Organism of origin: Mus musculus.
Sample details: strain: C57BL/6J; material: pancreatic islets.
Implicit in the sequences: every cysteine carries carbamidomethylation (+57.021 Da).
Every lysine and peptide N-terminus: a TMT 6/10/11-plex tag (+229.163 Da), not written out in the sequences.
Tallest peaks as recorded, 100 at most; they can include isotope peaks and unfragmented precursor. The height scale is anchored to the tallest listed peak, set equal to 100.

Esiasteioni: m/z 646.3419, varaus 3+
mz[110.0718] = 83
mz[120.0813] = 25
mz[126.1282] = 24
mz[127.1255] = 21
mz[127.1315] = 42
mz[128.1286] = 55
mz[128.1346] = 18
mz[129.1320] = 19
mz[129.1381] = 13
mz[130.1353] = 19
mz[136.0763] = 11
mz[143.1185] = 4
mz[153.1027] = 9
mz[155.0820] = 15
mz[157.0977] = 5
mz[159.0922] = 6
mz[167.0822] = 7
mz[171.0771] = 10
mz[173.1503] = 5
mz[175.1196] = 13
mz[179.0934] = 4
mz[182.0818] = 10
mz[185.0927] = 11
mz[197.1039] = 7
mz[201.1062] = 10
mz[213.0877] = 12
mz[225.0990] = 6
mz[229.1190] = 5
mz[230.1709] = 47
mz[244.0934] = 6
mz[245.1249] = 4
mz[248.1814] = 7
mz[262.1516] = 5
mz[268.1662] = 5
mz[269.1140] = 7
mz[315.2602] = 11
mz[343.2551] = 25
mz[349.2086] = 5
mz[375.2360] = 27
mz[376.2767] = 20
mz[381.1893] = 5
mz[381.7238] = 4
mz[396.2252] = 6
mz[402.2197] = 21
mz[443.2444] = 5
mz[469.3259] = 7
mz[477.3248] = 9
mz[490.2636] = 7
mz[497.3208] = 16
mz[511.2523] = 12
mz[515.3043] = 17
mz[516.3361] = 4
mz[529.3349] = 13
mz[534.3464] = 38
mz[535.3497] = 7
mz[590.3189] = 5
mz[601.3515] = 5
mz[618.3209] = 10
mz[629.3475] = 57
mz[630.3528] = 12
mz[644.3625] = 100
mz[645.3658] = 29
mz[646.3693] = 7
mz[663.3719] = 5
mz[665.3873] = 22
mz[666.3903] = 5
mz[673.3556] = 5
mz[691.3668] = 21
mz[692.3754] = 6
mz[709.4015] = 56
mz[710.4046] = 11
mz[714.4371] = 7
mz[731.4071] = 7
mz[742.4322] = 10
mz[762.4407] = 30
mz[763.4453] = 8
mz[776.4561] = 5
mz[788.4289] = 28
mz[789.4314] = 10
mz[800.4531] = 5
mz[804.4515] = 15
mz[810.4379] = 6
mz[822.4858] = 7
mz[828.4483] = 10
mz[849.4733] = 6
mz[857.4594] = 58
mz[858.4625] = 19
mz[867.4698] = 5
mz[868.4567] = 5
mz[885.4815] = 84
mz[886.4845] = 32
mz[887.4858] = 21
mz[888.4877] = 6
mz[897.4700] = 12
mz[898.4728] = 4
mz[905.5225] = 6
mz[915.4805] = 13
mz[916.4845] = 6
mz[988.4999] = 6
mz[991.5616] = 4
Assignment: LWDPSSHPGIQN(+0.98)ISR [confident]
Calculated mass: 1936.0006 Da | Precursor mass error: +1.7 ppm | Share of listed intensity explained: 55% | Precursor neutral mass: 1936.004 Da | Order taken from the database: P4-S5
Annotation: 110.0718 (imm H); 126.1282 (tag reporter); 127.1255 (tag reporter); 127.1315 (tag reporter); 128.1286 (tag reporter); 128.1346 (tag reporter); 129.1320 (tag reporter); 129.1381 (tag reporter); 130.1353 (tag reporter); 159.0922 (imm W); 175.1196 (y1); 230.1709 (whole tag); 245.1249 (y2-NH3); 262.1516 (y2); 268.1662 (int(PGI)); 315.2602 (a1); 343.2551 (b1); 375.2360 (y3); 396.2252 (int(PGIQ)); 443.2444 (y8²⁺); 490.2636 (y4); 511.2523 (int(PGIQN(+0.98))); 529.3349 (b2); 618.3209 (y5); 644.3625 (b3); 645.3658 (b3 M+1); 646.3693 (b3 M+2); 731.4071 (y6); 788.4289 (y7); 789.4314 (y7 M+1); 800.4531 (a5); 810.4379 (b5-H2O); 828.4483 (b5); 867.4698 (y8-H2O); 868.4567 (y8-NH3); 885.4815 (y8); 886.4845 (y8 M+1); 887.4858 (a6); 888.4877 (a6 M+1); 897.4700 (b6-H2O); 898.4728 (b6-H2O M+1); 915.4805 (b6); 916.4845 (b6 M+1)